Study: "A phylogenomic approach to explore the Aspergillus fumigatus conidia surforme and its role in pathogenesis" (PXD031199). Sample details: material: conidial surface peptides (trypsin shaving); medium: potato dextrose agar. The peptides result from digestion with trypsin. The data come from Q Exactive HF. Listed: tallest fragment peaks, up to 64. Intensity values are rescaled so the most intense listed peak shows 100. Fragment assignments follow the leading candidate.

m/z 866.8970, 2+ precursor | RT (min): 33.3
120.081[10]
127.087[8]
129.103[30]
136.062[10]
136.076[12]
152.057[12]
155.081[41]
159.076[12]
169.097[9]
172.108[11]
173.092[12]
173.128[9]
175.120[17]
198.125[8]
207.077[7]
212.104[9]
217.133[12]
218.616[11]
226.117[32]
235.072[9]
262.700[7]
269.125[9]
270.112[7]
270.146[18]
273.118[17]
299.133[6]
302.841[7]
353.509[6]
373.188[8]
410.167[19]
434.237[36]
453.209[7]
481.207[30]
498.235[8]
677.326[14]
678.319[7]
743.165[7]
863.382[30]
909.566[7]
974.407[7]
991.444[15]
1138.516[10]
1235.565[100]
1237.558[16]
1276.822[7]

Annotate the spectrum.
175.12: y1 +R, 434.24: y4 +STA, 677.33: y6 +QD, 863.38: y8 +GE, 991.44: y9 +Q, 1138.52: y10 +F, 1235.57: y11 +P, 159.08: b2 +TG, 273.12: b3 +N, 498.24: b6 +PGA, 974.41: y9-NH3, 410.17: b5-NH3, 481.21: b6-NH3, 127.09: internal PG-CO, 155.08: internal PG, 169.10: internal AP, 173.09: internal TA, 212.10: internal NP, 226.12: internal PGA, 269.13: internal GNP, 373.19: internal PFQ, 120.08: imm(F)

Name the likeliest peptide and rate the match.
TGNPGAPFQGEQDSTAR (confidence 99%)

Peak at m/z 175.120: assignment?
Peak m/z 175.120 -> y1: the last residue (R), charge 1+.

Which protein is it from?
mRNA degradation protein pet127, mitochondrial (ALT_0879, A0AAN4T760, Aspergillus lentulus), residues 190 to 206 (shared; other genes: 2).

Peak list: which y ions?
y1, y4, y6, y8, y9, y10 and y11.

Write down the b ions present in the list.
b2, b3 and b6.